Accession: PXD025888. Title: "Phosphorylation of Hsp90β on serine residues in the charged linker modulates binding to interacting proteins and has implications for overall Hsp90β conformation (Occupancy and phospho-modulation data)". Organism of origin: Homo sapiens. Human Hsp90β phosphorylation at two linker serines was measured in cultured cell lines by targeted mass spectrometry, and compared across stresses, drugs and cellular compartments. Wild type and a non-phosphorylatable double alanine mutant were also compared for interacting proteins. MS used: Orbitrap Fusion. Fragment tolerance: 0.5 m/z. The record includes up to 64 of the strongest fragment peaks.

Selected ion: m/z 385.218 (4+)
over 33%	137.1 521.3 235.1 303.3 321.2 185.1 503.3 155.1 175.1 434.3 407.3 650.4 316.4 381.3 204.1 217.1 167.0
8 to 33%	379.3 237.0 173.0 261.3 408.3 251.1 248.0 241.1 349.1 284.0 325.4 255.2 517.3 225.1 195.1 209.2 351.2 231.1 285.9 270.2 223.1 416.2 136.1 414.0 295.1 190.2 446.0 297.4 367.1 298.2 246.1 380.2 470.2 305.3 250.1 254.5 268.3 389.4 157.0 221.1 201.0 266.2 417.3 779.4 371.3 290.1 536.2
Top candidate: K[+8.0142]K[+8.0142]ELDEEESIR[+10.0083]K[+8.0142]
Confidence: high
Modifications: a heavy SILAC label on K1, a heavy SILAC label on K2, a heavy SILAC label on R11 and a heavy SILAC label on K12; Monoisotopic mass: 1536.8449 Da; Matched intensity: 24%; Species: Homo sapiens
Matched peaks: 137.1 = y1-H2O+ or b2++, 521.3 = y4+, 321.2 = y2+, 155.1 = y1+, 434.3 = y3+, 650.4 = y5+, 261.3 = y4++, 255.2 = b2-H2O+, 779.4 = y6+, 371.3 = b6-H2O++